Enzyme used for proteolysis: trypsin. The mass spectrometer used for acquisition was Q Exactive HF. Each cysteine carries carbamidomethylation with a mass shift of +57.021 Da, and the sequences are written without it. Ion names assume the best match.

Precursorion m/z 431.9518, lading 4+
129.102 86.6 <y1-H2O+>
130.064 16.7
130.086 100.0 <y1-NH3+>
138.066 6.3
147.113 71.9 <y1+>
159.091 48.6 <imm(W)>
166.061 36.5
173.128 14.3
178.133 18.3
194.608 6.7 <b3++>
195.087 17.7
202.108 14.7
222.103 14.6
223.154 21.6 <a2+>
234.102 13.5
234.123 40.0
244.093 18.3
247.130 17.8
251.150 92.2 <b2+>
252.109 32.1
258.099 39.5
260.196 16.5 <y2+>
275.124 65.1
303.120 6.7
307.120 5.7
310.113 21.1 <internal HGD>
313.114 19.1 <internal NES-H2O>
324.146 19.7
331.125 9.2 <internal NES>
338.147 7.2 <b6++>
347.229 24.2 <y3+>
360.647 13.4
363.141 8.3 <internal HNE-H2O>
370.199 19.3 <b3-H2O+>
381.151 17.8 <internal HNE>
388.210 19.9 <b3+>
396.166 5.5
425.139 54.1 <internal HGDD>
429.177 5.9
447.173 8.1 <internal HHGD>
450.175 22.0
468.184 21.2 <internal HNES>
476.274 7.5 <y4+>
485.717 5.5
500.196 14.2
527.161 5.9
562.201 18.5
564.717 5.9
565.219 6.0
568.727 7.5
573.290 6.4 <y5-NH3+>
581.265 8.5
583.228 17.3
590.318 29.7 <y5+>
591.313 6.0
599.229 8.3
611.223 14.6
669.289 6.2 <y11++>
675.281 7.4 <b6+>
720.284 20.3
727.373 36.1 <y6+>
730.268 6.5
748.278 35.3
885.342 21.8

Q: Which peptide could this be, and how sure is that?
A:
  LHHGDDWHHNESIK	confident

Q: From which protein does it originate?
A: Bet v I/Major latex protein domain-containing protein (LOC100500325, C6T1D7), residues 43 to 56; number of other genes with the same peptide: 1.

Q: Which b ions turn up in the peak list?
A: b2, b3 and b6.